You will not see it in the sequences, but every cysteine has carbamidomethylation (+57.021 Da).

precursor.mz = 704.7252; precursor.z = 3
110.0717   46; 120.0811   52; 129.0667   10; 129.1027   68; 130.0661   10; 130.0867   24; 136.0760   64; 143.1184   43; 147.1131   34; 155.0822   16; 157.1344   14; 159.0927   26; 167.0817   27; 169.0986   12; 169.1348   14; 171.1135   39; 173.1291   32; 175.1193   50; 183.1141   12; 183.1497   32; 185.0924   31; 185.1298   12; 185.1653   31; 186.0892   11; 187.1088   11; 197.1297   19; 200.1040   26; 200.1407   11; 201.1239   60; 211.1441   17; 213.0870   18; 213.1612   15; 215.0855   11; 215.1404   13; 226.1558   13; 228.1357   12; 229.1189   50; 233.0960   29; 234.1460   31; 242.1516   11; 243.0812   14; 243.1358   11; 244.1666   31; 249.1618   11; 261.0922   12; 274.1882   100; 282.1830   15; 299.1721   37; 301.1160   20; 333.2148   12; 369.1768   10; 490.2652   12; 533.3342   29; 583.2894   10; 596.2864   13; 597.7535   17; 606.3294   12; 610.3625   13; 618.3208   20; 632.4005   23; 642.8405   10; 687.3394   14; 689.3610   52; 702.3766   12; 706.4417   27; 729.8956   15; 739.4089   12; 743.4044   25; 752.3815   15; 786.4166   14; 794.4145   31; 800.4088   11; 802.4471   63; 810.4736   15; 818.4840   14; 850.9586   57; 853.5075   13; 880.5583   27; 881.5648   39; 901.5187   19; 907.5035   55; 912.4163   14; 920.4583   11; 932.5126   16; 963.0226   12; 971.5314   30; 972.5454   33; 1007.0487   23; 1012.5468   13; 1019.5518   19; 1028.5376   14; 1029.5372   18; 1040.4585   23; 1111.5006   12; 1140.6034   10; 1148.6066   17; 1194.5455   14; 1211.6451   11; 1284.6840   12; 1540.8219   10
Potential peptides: {"VAQLLERW(ox)QAVLAQTDVR": "90%"}
Modified residues: oxidation on W8
Calculated monoisotopic mass: 2111.1487 Da
Mass error: +2.4 ppm
Explained intensity: 35%
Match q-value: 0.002
Species: Homo sapiens
Neutral mass: 2111.154 Da
Residues the ladder does not order: T15-D16
Fragment annotation: 274.1882 is y2, 802.4471 is y7, 850.9586 is y14 2+, 907.5035 is y15 2+, 689.3610 is y6, 175.1193 is y1, 143.1184 is a2, 171.1135 is b2, 299.1721 is b3, 972.5454 is y9, 794.4145 is y13 2+, 971.5314 is y16 2+, 159.0927 is immonium W, 1007.0487 is y17 2+, 618.3208 is y5, 901.5187 is y8, 810.4736 is b7, 729.8956 is y12 2+, 1012.5468 is b8, 606.3294 is b10 2+, 490.2652 is y4, 963.0226 is y16-NH3 2+, 739.4089 is b13-NH3 2+, 1284.6840 is y11-H2O, 1211.6451 is b10, 642.8405 is y11-H2O 2+, 1140.6034 is b9

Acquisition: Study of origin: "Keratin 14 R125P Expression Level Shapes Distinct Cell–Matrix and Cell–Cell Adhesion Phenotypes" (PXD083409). Material from Homo sapiens was analysed. Recorded for this sample: material: integrin adhesion complexes from keratinocytes; time: 72 h culture; extract: DTBP-crosslinked integrin adhesion complex isolation, in-gel trypsin digestion. Proteolysis was carried out with trypsin. Tandem mass spectra were obtained on Q Exactive HF.